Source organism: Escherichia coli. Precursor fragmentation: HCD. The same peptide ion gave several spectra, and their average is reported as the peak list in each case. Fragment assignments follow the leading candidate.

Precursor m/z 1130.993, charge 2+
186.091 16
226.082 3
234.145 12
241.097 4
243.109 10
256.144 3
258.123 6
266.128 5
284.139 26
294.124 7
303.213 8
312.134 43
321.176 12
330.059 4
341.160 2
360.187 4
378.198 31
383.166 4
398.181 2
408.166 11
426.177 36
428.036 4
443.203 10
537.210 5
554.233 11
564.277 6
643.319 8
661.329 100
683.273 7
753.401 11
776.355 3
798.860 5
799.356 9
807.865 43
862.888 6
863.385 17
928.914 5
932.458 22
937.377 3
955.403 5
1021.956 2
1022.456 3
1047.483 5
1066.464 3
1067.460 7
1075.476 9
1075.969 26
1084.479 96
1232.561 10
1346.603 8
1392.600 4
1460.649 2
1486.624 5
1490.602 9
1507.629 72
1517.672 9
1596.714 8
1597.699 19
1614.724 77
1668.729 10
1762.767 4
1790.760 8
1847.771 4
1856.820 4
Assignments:
- 234.145: y2 +SK
- 321.176: y3 +S
- 378.198: y4 +G
- 564.277: y5 +W
- 661.329: y6 +P
- 776.355: y7 +D
- 932.458: y8 +R
- 1047.483: y9 +D
- 1232.561: y11 +GQ
- 1346.603: y12 +N
- 1460.649: y13 +N
- 1517.672: y14 +G
- 1614.724: y15 +P
- 807.865: y15++
- 1856.820: y17 +NQ
- 928.914: y17++
- 1021.956: y18++ +W
- 360.187: y4-H2O
- 643.319: y6-H2O
- 1596.714: y15-H2O
- 1597.699: y15-NH3
- 798.860: y15-H2O++
- 799.356: y15-NH3++
- 862.888: y16-H2O++
- 863.385: y16-NH3++
- 341.160: b3-CH4SO
- 1022.456: b10-CH4SO
- 243.109: internal NQ
- 256.144: internal PW-CO
- 258.123: internal AW
- 284.139: internal PW
- 383.166: internal PGNN
Matches:
#1 M[Oxidation]AWNQPGNNGQDRDPWGSSK (0.95)
#2 MAW[Oxidation]NQPGNNGQDRDPWGSSK (0.05)
These differ only in where the modification sits.
Calculated monoisotopic mass: 2259.9716 Da
Matched intensity: 52%
Protein's organism: Escherichia coli
Order not fixed by the main ion series: M1-A2, N4-Q5, G10-Q11, S19-K20